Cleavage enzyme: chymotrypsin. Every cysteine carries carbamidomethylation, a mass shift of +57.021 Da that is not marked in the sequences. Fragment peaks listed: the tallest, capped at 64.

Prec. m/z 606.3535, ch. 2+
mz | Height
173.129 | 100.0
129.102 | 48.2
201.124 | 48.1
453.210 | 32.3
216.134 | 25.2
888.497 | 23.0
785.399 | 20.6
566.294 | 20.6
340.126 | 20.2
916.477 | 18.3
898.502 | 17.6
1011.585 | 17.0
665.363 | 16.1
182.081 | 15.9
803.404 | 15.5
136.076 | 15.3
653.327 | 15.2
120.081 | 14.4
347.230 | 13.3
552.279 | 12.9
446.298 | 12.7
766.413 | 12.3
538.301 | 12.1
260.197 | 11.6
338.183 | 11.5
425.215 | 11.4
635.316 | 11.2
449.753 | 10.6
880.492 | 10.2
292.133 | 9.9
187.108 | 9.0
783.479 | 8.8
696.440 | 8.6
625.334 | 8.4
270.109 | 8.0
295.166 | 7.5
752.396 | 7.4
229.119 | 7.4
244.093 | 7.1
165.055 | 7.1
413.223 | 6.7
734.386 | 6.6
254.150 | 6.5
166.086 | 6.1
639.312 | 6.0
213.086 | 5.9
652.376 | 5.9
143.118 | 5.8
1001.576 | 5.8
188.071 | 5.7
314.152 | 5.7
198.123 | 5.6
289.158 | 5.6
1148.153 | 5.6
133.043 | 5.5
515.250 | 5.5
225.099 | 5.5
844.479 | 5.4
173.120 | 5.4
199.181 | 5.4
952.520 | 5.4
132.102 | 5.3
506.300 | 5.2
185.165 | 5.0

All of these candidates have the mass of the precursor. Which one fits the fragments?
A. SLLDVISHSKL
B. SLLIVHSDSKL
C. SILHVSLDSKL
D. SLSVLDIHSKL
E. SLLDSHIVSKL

The answer is E, SLLDSHIVSKL.

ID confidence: firm
Fragment assignments:
- 173.129: a2
- 201.124: b2
- 453.210: internal LDSH
- 340.126: internal DSH
- 898.502: y8
- 1011.585: y9
- 653.327: b6
- 347.230: y3
- 446.298: y4
- 766.413: b7
- 260.197: y2
- 338.183: internal SHI
- 635.316: b6-H2O
- 449.753: y8^2
- 880.492: y8-H2O
- 783.479: y7
- 696.440: y6
- 625.334: a6
- 952.520: b9
- 132.102: y1
- 506.300: y9^2